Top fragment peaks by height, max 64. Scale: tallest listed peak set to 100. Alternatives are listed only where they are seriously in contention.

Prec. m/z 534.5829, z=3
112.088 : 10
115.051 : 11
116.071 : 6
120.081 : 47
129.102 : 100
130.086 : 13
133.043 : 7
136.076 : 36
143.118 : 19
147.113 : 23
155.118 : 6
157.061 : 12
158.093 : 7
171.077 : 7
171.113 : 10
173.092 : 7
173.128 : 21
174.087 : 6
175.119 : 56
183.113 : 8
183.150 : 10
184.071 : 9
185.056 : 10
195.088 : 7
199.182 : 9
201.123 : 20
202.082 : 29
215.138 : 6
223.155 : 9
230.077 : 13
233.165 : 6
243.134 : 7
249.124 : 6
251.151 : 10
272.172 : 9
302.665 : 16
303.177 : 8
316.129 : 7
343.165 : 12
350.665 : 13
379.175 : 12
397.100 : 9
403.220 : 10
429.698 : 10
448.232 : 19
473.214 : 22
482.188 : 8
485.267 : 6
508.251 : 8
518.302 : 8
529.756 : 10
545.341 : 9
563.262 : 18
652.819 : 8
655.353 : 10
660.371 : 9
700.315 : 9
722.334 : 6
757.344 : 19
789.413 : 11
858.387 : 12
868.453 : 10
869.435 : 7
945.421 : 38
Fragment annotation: y1 (175.119); y4 (448.232); y5 (563.262); y6 (700.315); y6²⁺ (350.665); y7 (757.344); y7²⁺ (379.175); y8 (858.387); y8²⁺ (429.698); y9 (945.421); y9²⁺ (473.214); y10²⁺ (529.756); b2 (202.082); y1-NH3 (158.093); b2-H2O (184.071); b2-NH3 (185.056); a2 (174.087); imm(R-NH3) (112.088)
Candidate sequences:
1. SNNDLISTGHDACVR	firm
Modified residues: none | Elemental formula: C63H104N22O25S | Calculated mass: 1600.7264 Da | Error: +0.3 ppm | Share of listed intensity explained: 34% | Bonds covered: 9 of 14 | Protein's organism: Echinococcus multilocularis | Neutral mass: 1600.727 Da

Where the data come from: Taxonomy: Echinococcus multilocularis. Sample conditions: material: metacestode vesicle tissue; method: nanoLC C18, Q Exactive, data-dependent label-free. The enzyme used for digestion was trypsin. Fragmentation was carried out by HCD.